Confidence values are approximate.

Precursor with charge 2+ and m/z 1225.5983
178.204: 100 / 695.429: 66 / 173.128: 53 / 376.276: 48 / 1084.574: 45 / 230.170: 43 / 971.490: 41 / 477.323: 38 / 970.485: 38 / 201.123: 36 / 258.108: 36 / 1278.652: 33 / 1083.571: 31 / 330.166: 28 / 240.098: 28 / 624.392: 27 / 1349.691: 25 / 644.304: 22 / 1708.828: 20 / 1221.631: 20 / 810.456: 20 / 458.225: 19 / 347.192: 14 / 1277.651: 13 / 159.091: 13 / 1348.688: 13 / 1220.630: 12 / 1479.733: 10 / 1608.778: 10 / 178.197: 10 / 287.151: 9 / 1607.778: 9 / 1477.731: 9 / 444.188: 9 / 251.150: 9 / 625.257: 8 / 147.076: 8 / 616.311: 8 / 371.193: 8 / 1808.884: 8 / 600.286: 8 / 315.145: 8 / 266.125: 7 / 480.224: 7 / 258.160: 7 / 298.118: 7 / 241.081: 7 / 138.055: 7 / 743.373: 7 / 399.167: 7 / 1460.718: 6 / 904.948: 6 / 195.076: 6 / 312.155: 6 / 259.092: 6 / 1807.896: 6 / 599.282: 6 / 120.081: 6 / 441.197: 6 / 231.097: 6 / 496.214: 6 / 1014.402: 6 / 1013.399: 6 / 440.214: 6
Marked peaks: y1 at 376.276 | y2 at 477.323 | y3 at 624.392 | y4 at 695.429 | y5 at 810.456 | y6 at 970.485 | y7 at 1083.571 | y8 at 1220.630 | y9 at 1277.651 | y10 at 1348.688 | y11 at 1477.731 | b2 at 201.123 | b3 at 330.166 | b4 at 458.225 | b5 at 644.304 | b6 at 743.373 | b3-H2O at 312.155 | b4-H2O at 440.214 | b4-NH3 at 441.197 | a2 at 173.128 | a5 at 616.311 | int TE at 231.097 | int EQ-H2O at 240.098 | int EE-H2O at 241.081 | int HL at 251.150 | int EQ at 258.108 | int EE at 259.092 | int AGH at 266.125 | int QW-CO at 287.151 | int QW at 315.145 | int LEQ at 371.193 | int EQW at 444.188 | imm. F at 120.081 | imm. W at 159.091 | tag ion at 230.170 | y6+i at 971.490
Top candidate: SLEQWVTEEAGHLC[+57.0215]DAFTK[+229.1629]
Certainty: 99%
Other candidates: none
Mods: carbamidomethylation on C14 and a TMT 6/10/11-plex tag on K19
Error: +1.4 ppm
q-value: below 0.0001
Protein: Cytochrome P450 2D26 (Cyp2d26, Q8CIM7)
Neutral mass: 2449.182 Da

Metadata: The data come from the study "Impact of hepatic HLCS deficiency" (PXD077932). The sample originates from Mus musculus. Proteolysis: trypsin. The instrument in this experiment was Orbitrap Fusion Lumos; ions were fragmented by HCD.